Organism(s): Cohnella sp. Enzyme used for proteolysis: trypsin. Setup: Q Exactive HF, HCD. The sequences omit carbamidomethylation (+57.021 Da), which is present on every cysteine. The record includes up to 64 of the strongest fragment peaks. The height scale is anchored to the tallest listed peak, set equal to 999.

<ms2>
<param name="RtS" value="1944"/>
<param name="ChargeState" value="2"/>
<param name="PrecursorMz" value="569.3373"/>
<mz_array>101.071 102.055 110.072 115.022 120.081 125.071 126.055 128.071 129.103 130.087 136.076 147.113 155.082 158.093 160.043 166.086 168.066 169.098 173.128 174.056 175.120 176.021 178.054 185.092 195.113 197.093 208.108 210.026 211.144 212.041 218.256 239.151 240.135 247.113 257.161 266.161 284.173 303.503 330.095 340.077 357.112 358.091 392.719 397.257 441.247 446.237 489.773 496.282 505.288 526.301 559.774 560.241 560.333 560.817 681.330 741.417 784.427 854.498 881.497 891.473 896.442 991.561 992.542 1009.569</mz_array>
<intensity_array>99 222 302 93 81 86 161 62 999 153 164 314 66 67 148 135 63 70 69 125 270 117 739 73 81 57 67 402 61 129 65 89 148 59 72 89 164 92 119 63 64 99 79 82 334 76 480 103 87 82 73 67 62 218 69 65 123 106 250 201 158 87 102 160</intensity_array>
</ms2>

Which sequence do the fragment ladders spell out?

The precursor, m/z 569.3373 with charge state 2+, has neutral mass 1136.660 Da.

Reading from the C-terminal end, the y series starts at water plus a proton (19.018):
y1 147.113: +128.095 = K
y2 284.173: +137.060 = H
y3 397.257: +113.084 = L/I
y4 526.301: +129.044 = E
y? 1009.569: +483.268 = an unassigned stretch
How far from the last y ion to MH+? 128.10 = K

Series: b; read from: N-terminus; start: a proton (1.007):
b2 257.161: +256.154 = possibly K + Q
b? 741.417: +484.256 = an unassigned stretch
b? 854.498: +113.081 = L/I
b? 991.561: +137.063 = H
The last b ion falls 128.10 short of MH+ minus water, which corresponds to K

b 257.161 plus y 1009.569 differs from the neutral mass plus two protons by 128.06 = Q
b 257.161 plus y 526.301 differs from the neutral mass plus two protons by 355.21 = an unassigned stretch

The steps fix KQ<gap 355.21>ELHK, where a mass stands for residues that they leave open. Each L may be isoleucine.

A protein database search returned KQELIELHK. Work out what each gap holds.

The gap of 355.21 is ELI, calculated 355.211.
Total: 1136.655 Da calculated, 1136.660 Da from the precursor.

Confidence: firm
Marked peaks: 129.103 y1-H2O, 147.113 y1, 110.072 imm(H), 102.055 imm(E), 560.817 prec-NH3++, 284.173 y2, 1009.569 y8, 130.087 y1-NH3, 240.135 b2-NH3, 854.498 b7, 496.282 b8++, 992.542 y8-NH3, 101.071 imm(Q), 266.161 y2-H2O, 239.151 b2-H2O, 991.561 b8, 505.288 y8++, 397.257 y3, 526.301 y4, 257.161 b2, 741.417 b6, 560.333 prec-H2O++